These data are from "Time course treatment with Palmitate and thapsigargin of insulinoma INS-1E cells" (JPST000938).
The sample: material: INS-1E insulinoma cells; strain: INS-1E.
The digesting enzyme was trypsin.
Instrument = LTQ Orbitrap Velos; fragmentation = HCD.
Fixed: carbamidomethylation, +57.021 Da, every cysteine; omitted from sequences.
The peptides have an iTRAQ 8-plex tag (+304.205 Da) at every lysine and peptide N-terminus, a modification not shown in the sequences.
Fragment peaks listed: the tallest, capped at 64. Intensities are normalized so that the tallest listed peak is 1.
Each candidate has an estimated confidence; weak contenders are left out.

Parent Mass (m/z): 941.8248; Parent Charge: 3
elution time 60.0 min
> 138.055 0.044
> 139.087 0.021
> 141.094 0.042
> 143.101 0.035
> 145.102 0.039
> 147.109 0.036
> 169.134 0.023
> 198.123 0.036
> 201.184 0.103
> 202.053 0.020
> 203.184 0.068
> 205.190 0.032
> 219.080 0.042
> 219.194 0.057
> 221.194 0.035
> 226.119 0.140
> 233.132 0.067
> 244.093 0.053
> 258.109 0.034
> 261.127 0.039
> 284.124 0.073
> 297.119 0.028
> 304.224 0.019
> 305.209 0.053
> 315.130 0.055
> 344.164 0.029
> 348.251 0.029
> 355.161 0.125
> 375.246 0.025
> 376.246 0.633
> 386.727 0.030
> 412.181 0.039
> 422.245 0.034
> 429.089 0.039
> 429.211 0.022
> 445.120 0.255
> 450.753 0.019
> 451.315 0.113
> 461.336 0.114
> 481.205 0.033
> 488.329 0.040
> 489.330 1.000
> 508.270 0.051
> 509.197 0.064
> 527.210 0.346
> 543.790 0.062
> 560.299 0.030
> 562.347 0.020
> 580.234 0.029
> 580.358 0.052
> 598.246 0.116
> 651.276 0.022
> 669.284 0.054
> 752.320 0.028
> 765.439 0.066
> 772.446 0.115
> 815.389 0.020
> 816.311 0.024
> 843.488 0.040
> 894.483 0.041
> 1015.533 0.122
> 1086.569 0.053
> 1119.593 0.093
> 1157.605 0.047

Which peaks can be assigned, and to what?
451.315 -> y1, 580.358 -> y2, 765.439 -> y4, 894.483 -> y5, 1119.593 -> y7, 560.299 -> y7(2+), 376.246 -> b1, 489.330 -> b2, 772.446 -> b5, 843.488 -> b6, 1015.533 -> b8, 1086.569 -> b9, 1157.605 -> b10, 562.347 -> y2-H2O, 348.251 -> a1, 461.336 -> a2, 198.123 -> internal-PQ-CO, 219.080 -> internal-AM[+15.9949], 226.119 -> internal-PQ, 233.132 -> internal-M[+15.9949]L-CO, 244.093 -> internal-AGD, 258.109 -> internal-QE, 261.127 -> internal-M[+15.9949]L, 284.124 -> internal-PGE, 297.119 -> internal-QEG-H2O, 315.130 -> internal-QEG, 355.161 -> internal-PQE, 412.181 -> internal-PQEG, 527.210 -> internal-PGEAGD, 669.284 -> internal-PQEGQE, 305.209 -> tag ion

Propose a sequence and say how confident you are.
AIPGEAGDAAM[+15.9949]LSSLPQEGQEK
Probability correct: 99%
Runners-up: none close

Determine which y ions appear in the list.
y1, y2, y4, y5 and y7.